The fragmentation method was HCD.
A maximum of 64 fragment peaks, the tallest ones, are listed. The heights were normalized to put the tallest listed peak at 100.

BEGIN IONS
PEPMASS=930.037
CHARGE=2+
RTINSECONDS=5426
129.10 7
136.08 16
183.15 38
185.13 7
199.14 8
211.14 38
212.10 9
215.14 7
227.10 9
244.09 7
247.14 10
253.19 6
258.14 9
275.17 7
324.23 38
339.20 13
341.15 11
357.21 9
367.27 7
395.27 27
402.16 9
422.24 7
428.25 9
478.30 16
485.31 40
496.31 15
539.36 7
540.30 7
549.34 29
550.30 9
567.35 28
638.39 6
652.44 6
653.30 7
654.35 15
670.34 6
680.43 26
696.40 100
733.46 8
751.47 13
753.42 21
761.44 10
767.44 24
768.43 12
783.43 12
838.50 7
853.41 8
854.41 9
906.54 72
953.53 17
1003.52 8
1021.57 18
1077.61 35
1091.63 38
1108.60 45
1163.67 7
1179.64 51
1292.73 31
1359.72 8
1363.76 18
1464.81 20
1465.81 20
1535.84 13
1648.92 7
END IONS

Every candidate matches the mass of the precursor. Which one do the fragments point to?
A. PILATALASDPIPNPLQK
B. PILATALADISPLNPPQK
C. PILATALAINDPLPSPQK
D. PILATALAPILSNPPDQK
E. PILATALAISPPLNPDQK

A
Series b and y, matched ions: 23 for A, 18 for B, 16 for C, 16 for D and 16 for E.

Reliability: secure
Annotated peaks: 129.10: y1-18 | 183.15: a2 | 185.13: internal LA | 211.14: b2 | 212.10: internal PN | 258.14: y2-17 | 275.17: y2 | 324.23: b3 | 339.20: internal PLQ | 357.21: internal LATA | 367.27: a4 | 395.27: b4 | 422.24: internal PIPN | 478.30: b5-18 | 485.31: y4 | 496.31: b5 | 539.36: a6 | 549.34: b6-18 | 550.30: internal PNPLQ | 567.35: b6 | 652.44: a7 | 680.43: b7 | 696.40: y6 | 733.46: b8-18 | 751.47: b8 | 768.43: y15^2 | 838.50: b9 | 906.54: y8 | 953.53: b10 | 1021.57: y9 | 1108.60: y10 | 1163.67: b12 | 1179.64: y11 | 1292.73: y12 | 1363.76: y13 | 1464.81: y14 | 1465.81: y14 M+1 | 1535.84: y15 | 1648.92: y16